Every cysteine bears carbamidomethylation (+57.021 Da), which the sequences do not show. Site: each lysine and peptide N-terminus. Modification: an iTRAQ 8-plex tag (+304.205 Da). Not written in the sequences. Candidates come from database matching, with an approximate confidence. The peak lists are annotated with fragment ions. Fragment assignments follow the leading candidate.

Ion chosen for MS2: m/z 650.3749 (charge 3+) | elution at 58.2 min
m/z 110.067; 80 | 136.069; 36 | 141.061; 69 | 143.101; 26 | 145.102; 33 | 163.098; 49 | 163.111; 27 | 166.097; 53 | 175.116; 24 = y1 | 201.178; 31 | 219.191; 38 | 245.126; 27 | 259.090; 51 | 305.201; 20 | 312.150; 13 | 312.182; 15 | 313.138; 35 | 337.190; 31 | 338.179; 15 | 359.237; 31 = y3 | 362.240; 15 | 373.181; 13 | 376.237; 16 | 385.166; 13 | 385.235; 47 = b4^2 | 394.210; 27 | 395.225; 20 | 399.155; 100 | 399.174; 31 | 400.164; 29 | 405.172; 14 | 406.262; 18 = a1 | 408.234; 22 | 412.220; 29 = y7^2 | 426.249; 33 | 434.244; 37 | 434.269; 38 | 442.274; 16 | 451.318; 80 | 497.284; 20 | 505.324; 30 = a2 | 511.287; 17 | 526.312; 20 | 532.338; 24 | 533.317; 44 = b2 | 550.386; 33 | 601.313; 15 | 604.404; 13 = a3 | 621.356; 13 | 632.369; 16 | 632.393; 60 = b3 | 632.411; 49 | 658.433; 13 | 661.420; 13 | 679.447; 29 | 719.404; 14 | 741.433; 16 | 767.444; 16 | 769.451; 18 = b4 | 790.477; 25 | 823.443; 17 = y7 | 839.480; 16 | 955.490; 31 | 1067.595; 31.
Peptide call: EVVHLIMTTFDAIR (good)
Monoisotopic mass: 1948.0759 Da | Precursor mass error: +13.8 ppm | Explained intensity: 17% | Backbone bonds with an ion: 6 of 13 | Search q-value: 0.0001 | Protein: Histone-lysine N-methyltransferase (Ahy_A10g047058, A0A445B1D4) | Residues: 140-153 | Species: Arachis hypogaea | Residues whose order the peaks leave open: E1-V2, L5-M7, T8-D11, A12-I13

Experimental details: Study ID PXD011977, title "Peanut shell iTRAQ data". Sample origin: Arachis hypogaea. Recorded for this sample: run type: fraction series; material: shell; extract: high-pH reversed-phase peptide fraction; itraq channels: mixed treatment conditions. Protease: trypsin. Analysis was carried out on TripleTOF 5600.